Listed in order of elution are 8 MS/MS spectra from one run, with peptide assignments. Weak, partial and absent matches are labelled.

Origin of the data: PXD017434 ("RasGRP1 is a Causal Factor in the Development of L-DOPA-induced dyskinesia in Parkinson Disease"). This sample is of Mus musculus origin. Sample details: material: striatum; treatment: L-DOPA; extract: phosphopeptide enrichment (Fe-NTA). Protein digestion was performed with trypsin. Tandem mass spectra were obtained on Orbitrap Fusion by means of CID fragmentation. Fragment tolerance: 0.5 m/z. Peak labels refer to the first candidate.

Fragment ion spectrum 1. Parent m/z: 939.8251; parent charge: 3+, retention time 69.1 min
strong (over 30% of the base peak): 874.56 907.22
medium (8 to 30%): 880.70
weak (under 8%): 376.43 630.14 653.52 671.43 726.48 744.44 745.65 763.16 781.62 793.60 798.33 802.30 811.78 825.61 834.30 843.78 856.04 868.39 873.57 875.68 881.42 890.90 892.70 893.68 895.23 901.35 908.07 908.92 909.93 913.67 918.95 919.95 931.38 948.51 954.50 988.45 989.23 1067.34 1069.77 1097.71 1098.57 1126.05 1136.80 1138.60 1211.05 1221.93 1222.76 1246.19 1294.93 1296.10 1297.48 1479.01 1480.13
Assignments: [(744.44, "y5"), (811.78, "y11^2+"), (763.16, "y11-H3PO4^2+"), (1097.71, "b7-H3PO4"), (988.45, "b13-H3PO4^2+"), (907.22, "p-H3PO4^3+"), (1098.57, "b7-H3PO4 isotope")]
Best hit: [+229.1629]-S[+79.9663]PGEAK[+229.1629]SPGEAK[+229.1629]S[+79.9663]PAEAK[+229.1629], 0.50 or [+229.1629]-SPGEAK[+229.1629]S[+79.9663]PGEAK[+229.1629]S[+79.9663]PAEAK[+229.1629], 0.45
Positional isomers that this scan does not fully resolve.

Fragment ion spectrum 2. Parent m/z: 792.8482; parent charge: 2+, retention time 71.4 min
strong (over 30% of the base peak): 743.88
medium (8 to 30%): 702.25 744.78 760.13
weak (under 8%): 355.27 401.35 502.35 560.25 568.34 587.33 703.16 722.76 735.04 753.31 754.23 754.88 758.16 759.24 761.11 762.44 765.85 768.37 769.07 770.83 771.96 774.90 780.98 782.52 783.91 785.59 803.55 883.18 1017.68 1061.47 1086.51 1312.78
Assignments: [(401.35, "y3 +PER"), (883.18, "y6 +WES[+79.9663]"), (702.25, "b5"), (785.59, "y6-H3PO4"), (1086.51, "b8-H3PO4"), (743.88, "p-H3PO4^2+"), (783.91, "p-H2O^2+"), (703.16, "b5 isotope")]
Best hit: [+229.1629]-GTQADWES[+79.9663]PER, 0.99
Molecular formula: C61[13C]4H99N17[15N]O26P
Precursor mass error: -0.1 ppm
Bonds covered: 2 of 10
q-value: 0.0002
Stretches of unproven order: G1-D5, W6-S8, P9-R11

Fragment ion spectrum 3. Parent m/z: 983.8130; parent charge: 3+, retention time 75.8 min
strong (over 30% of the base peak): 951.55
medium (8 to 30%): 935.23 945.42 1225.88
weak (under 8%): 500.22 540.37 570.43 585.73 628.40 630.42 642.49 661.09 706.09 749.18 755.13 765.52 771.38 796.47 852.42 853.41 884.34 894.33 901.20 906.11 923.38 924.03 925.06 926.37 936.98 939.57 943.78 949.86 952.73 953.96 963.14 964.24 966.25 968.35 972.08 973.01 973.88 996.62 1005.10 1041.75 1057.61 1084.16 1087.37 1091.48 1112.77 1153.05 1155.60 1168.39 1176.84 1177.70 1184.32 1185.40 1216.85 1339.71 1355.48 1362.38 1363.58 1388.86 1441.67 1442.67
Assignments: [(500.22, "y4"), (628.40, "y6 +GA"), (765.52, "y7 +H"), (923.38, "y9 +AS"), (1441.67, "y14"), (1155.60, "y23^2+"), (906.11, "b15^2+"), (1225.88, "b22^2+"), (1112.77, "b20-H3PO4^2+"), (1176.84, "b22-H3PO4^2+"), (951.55, "p-H3PO4^3+"), (1442.67, "y14 isotope")]
Best hit: [+229.1629]-SRS[+79.9663]QTPLSTAAVSSQDTASHGAPLDR, 0.40 or [+229.1629]-SRSQT[+79.9663]PLSTAAVSSQDTASHGAPLDR, 0.30 or [+229.1629]-S[+79.9663]RSQTPLSTAAVSSQDTASHGAPLDR, 0.25
Positional isomers that this scan does not fully resolve.

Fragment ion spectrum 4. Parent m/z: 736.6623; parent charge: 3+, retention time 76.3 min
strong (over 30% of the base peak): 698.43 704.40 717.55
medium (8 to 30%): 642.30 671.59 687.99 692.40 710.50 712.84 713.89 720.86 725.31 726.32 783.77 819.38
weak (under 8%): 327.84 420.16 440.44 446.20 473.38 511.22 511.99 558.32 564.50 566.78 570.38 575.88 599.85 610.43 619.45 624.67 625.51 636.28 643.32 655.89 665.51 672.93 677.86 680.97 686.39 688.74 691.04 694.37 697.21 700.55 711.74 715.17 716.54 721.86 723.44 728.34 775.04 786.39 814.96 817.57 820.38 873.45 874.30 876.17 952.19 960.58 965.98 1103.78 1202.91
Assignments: [(642.30, "y5"), (786.39, "y7 +SG"), (873.45, "y8 +S"), (960.58, "y9 +S"), (636.28, "y12-H3PO4^2+"), (511.22, "b7-H3PO4^2+"), (575.88, "b8-H3PO4^2+"), (619.45, "b9-H3PO4^2+"), (704.40, "p-H3PO4^3+")]
Best hit: [+229.1629]-RASQS[+79.9663]S[+79.9663]LESSSGPPC[+57.0215]IR, 0.75 or [+229.1629]-RAS[+79.9663]QSS[+79.9663]LESSSGPPC[+57.0215]IR, 0.20
Positional isomers that this scan does not fully resolve.

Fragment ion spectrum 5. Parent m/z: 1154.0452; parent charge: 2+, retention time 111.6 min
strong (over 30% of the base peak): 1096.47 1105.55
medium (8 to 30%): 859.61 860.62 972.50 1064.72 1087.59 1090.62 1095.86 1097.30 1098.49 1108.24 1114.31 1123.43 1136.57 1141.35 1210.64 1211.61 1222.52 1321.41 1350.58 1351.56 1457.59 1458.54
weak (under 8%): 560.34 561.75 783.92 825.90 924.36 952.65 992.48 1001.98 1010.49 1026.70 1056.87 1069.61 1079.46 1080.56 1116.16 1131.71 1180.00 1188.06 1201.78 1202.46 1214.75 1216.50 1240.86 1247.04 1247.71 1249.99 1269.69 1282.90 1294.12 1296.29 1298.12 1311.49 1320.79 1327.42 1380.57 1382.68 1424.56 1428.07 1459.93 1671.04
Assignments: [(560.34, "y3 +LAK[+229.1629]"), (859.61, "y6 +PSD"), (1026.70, "y7 +S[+79.9663]"), (1210.64, "y9 +PS"), (1010.49, "b7"), (1096.47, "y8-NH3"), (992.48, "b7-H2O"), (1079.46, "b8-H2O"), (1080.56, "b8-NH3"), (1350.58, "b11-H3PO4"), (1069.61, "a8"), (1105.55, "p-H3PO4^2+"), (860.62, "y6 isotope"), (1097.30, "y8-NH3 isotope")]
Best hit: [+229.1629]-DSFSQESSPSS[+79.9663]PSDLAK[+229.1629], 0.80 or [+229.1629]-DSFSQESSPS[+79.9663]SPSDLAK[+229.1629], 0.05
Positional isomers that this scan does not fully resolve.

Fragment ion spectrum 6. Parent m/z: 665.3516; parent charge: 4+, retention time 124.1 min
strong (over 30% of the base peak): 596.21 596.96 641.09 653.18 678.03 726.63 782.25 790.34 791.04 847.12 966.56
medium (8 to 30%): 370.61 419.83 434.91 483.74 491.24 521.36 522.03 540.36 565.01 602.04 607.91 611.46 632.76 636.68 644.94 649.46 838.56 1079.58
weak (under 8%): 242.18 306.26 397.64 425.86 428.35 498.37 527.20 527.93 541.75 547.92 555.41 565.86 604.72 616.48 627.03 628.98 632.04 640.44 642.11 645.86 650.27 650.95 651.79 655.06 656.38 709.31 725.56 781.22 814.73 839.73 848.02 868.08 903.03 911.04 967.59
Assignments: [(547.92, "y9^2+"), (653.18, "y11^2+ +IP"), (726.63, "y12^2+ +F"), (790.34, "y13^2+ +Q"), (847.12, "y14^2+ +L"), (911.04, "y15^2+ +Q"), (607.91, "y15^3+"), (709.31, "b4"), (838.56, "b5 +E"), (419.83, "b5^2+"), (966.56, "b6 +Q"), (1079.58, "b7 +L"), (540.36, "b7^2+"), (678.03, "b9^2+ +QF"), (632.76, "b14^3+"), (498.37, "b3-H3PO4"), (611.46, "b4-H3PO4"), (434.91, "b6-H3PO4^2+"), (596.21, "b3 or y10^2+"), (641.09, "p-H3PO4^4+"), (839.73, "b5 isotope"), (967.59, "b6 isotope")]
Best hit: [+229.1629]-QGT[+79.9663]LEQLQFIPGHHLPQHLR, 0.99
Molecular formula: C114[13C]4H186N34[15N]O33P
Precursor mass error: -0.8 ppm
Bonds covered: 8 of 19
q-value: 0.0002
Stretches of unproven order: Q1-L4, I10-P11, G12-H14, L15-R20

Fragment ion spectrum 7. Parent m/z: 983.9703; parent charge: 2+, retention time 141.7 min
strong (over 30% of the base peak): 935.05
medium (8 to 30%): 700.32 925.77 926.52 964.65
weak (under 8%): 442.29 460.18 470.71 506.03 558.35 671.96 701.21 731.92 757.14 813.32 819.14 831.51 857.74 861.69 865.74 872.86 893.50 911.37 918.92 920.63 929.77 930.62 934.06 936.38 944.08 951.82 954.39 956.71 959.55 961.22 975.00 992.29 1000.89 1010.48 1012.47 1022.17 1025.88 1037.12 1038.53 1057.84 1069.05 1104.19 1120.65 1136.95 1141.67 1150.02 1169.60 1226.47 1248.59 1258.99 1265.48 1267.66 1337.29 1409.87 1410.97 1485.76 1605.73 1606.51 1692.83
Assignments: [(700.32, "b4"), (925.77, "b6 +PQ"), (1038.53, "b7 +I"), (1409.87, "b10 +LEE"), (831.51, "y7-H3PO4"), (1169.60, "y10-H3PO4"), (861.69, "b13-H3PO4^2+"), (935.05, "p-H3PO4^2+"), (975.00, "p-H2O^2+"), (701.21, "b4 isotope"), (1410.97, "b10 isotope")]
Best hit: [+229.1629]-DQNLPQILEESRS[+79.9663]E, 0.55 or [+229.1629]-DQNLPQILEES[+79.9663]RSE, 0.35
Positional isomers that this scan does not fully resolve.

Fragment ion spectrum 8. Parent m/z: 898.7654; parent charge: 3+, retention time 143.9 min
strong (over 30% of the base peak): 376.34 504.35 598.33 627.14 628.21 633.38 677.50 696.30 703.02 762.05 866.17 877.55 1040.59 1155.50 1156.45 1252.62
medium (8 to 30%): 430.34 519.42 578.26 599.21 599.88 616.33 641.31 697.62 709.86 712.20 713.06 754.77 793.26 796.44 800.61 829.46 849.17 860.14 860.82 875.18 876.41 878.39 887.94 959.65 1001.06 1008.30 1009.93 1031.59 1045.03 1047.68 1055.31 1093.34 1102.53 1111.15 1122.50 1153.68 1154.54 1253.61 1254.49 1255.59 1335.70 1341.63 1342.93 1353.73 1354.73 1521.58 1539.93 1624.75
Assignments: [(376.34, "y1 +K[+229.1629]"), (504.35, "y2 +Q"), (633.38, "y3 +E"), (877.55, "y5 +DE"), (1040.59, "y6 +Y"), (1155.50, "y7 +D"), (1341.63, "y9 +SV"), (430.34, "b2 +[+229.1629]-SL"), (696.30, "b4 +S[+79.9663]V"), (793.26, "b5 +P"), (1153.68, "b9"), (1252.62, "b10 +V"), (627.14, "b10^2+"), (1353.73, "b11 +T"), (677.50, "b11^2+"), (1539.93, "b13 +SV"), (1031.59, "b17^2+"), (616.33, "y3-NH3"), (598.33, "b4-H3PO4"), (796.44, "b6-H3PO4"), (1255.59, "b11-H3PO4"), (1335.70, "b11-H2O"), (860.82, "b15-H3PO4^2+"), (1111.15, "b19-H3PO4^2+"), (578.26, "y7^2+ or b10-H3PO4^2+"), (866.17, "p-H3PO4^3+"), (599.21, "b4-H3PO4 isotope"), (878.39, "y5 isotope"), (1154.54, "b9 isotope"), (1156.45, "y7 isotope"), (1253.61, "b10 isotope"), (1354.73, "b11 isotope")]
Best hit: [+229.1629]-SLS[+79.9663]VPTDSGVTSVDYDEEQK[+229.1629], 0.60 or [+229.1629]-S[+79.9663]LSVPTDSGVTSVDYDEEQK[+229.1629], 0.15 or [+229.1629]-SLSVPTDS[+79.9663]GVTSVDYDEEQK[+229.1629], 0.15 or [+229.1629]-SLSVPT[+79.9663]DSGVTSVDYDEEQK[+229.1629], 0.10
Positional isomers that this scan does not fully resolve.